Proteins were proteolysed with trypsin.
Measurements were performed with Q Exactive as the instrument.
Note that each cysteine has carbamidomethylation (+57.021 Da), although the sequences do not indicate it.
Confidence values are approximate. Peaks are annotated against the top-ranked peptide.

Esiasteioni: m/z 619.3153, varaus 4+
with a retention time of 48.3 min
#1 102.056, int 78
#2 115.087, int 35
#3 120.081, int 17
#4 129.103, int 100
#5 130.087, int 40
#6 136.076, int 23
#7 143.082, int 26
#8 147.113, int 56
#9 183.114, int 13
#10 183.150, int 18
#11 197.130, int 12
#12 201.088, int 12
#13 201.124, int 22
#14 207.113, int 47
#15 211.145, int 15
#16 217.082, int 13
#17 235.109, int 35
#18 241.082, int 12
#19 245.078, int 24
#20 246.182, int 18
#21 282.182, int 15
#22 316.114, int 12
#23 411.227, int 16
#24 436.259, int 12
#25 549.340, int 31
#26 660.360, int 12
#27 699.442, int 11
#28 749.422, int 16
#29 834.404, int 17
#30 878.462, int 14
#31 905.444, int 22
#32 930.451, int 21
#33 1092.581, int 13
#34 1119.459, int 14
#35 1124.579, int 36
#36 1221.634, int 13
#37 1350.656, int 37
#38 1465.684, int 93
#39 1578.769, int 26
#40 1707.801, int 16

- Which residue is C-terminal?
  Lysine, written K.

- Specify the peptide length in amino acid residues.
  21 residues.

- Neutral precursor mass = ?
  That works out to 2473.232 Da: (m/z − 1.00728) × 4.

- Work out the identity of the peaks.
  147.113 (y(1) +K), 246.182 (y(2) +V), 660.360 (y(6)), 1092.581 (y(9) +ERF), 1221.634 (y(10) +E), 1350.656 (y(11) +E), 1465.684 (y(12) +D), 1578.769 (y(13) +I), 1707.801 (y(14) +E), 1124.579 (b(10)), 834.404 (b(14) 2+), 129.103 (y(1)-H2O), 130.087 (y(1)-NH3), 436.259 (b(4)-H2O), 549.340 (b(5)-H2O), 749.422 (b(7)-H2O), 878.462 (b(8)-H2O), 102.056 (a(1)), 201.124 (a(2)), 183.150 (internal-PL-CO), 201.088 (internal-AE), 211.145 (internal-PL), 217.082 (internal-SE), 245.078 (internal-DE), 282.182 (internal-PLA), 411.227 (internal-PLAE), 120.081 (imm(F))

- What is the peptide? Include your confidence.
  EVKPLAEEIDEEERFPSETVK
Confidence: 99%

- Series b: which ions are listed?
  b10 and b14.